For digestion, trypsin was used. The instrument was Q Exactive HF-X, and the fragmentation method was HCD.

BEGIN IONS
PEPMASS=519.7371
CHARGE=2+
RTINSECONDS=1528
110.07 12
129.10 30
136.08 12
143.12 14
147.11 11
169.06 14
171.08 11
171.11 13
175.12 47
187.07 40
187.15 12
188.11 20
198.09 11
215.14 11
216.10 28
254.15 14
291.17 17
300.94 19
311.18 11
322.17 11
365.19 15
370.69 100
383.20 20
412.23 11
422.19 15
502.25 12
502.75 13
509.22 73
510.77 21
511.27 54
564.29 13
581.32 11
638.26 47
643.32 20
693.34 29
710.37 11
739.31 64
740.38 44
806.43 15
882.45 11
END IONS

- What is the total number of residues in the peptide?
  Its length is 9 residues.

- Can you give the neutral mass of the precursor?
  1037.460 Da, obtained as 2 × (m/z − 1.00728).

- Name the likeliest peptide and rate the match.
  1) EGLTESSC[Carbamidomethyl]R, secure

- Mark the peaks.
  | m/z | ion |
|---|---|
| 169.06 | b(2)-H2O |
| 175.12 | y(1) |
| 187.07 | b(2) |
| 383.20 | b(4)-H2O |
| 422.19 | y(3) |
| 509.22 | y(4) |
| 638.26 | y(5) |
| 739.31 | y(6) |

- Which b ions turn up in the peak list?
  b2.

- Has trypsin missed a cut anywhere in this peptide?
  There are none.

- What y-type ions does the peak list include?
  y1, y3, y4, y5 and y6.

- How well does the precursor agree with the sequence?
  Error +14.3 ppm vs. calculated m/z 519.7297.